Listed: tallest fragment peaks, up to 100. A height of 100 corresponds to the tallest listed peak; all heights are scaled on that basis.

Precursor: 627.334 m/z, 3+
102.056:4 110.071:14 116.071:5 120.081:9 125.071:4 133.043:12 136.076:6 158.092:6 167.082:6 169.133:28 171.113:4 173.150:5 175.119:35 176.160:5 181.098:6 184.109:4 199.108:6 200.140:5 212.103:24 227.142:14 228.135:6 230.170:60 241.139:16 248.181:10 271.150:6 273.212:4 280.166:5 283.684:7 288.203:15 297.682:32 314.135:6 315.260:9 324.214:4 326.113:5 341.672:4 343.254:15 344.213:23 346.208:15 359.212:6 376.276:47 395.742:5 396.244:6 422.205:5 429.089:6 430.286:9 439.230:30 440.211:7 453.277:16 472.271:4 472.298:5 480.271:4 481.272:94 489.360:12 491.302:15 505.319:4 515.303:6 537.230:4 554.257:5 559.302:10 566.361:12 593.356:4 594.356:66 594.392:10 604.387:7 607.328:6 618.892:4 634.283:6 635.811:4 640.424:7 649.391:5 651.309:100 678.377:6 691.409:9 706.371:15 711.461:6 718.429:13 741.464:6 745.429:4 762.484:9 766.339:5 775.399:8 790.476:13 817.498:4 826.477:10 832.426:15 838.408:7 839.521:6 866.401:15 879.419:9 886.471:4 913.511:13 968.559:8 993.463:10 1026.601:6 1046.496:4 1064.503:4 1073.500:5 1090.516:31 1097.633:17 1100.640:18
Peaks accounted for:
- y5+, 651.309
- b2+, 481.272
- b3+, 594.356
- intact tag, 230.170
- y1+, 175.119
- b3++, 297.682
- y9+, 1090.516
- y3+, 439.230
- PN internal, 212.103
- b1+, 344.213
- b8-NH3+, 1097.633
- b2++, 241.139
- a2+, 453.277
- b4++, 346.208
- imm H, 110.071
- b5+, 790.476
- a3+, 566.361
- y8+, 993.463
- a5+, 762.484
- b4+, 691.409
- y7+, 879.419
- y7++, 440.211
- imm Y, 136.076
- y1-NH3+, 158.092
- PDT internal, 314.135
- NL internal, 228.135
- y5-NH3+, 634.283
- y6+, 766.339
- y4+, 554.257
- NL-CO internal, 200.140
- y3-NH3+, 422.205
- b5++, 395.742
- PN-CO internal, 184.109
- y4-NH3+, 537.230
Match: (+229.16)-NHLPVPNLDPDTYR [0.99]
Elemental formula: C81[13C]4H131N22[15N]O25
Calculated monoisotopic mass: 1878.9791 Da
Bonds covered: 12 of 13
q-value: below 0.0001
Source protein: Sulfite oxidase, mitochondrial (Suox, Q07116)
Measured neutral mass: 1878.980 Da

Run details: The sample material stems from Rattus norvegicus. The sample: strain: INS-1E; material: cell lysate; medium: Krebs-Ringer bicarbonate HEPES buffer; multiplexed conditions: high glucose 16.7 mM and low glucose 2.5 mM at 5, 30 and 60 min. The protease here was trypsin. Data were collected on LTQ Orbitrap Elite.